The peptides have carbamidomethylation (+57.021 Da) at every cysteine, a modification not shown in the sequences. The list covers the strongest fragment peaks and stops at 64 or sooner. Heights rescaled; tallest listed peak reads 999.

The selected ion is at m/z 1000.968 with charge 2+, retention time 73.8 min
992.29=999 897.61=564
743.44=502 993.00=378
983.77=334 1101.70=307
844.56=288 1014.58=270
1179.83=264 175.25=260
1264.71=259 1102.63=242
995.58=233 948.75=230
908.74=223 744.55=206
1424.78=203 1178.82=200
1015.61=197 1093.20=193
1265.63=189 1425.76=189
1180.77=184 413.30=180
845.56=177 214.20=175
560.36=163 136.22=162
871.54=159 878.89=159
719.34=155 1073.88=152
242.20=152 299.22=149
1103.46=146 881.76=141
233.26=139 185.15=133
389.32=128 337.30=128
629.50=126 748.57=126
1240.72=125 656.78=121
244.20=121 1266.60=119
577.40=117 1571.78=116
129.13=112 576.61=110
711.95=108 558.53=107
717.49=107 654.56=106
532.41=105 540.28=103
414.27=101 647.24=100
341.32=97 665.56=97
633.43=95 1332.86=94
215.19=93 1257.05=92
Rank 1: QIGMFCYSGLTPEQVDR (99%)
Formula: C86H133N23O28S2
Calculated monoisotopic mass: 1999.9132 Da
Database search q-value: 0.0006
Observed mass: 1999.921 Da
Stretches of unproven order: Q1-I2, G9-L10, P12-Q14, V15-D16
Explained peaks: Y immonium 136.22, y1 175.25, a2 214.20, b2 242.20, b3 299.22, y3 389.32, b4-NH3 413.30, b5-NH3 560.36, b5 577.40, y5-NH3 629.50, b6-H2O 719.34, y6 743.44, y6 isotope 744.55, y7 844.56, y7 isotope 845.56, precursor-H2O++ 992.29, y9 1014.58, y9 isotope 1015.61, y10 1101.70, y10 isotope 1102.63, b11-H2O 1240.72, y11 1264.71, y11 isotope 1265.63, y12 1424.78, y12 isotope 1425.76, y13 1571.78

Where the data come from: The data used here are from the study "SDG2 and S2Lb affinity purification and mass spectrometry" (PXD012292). Sample: Arabidopsis thaliana. The proteins underwent trypsin digestion. These spectra were measured on Orbitrap Fusion. Expect fragment mass errors of up to 0.5 m/z.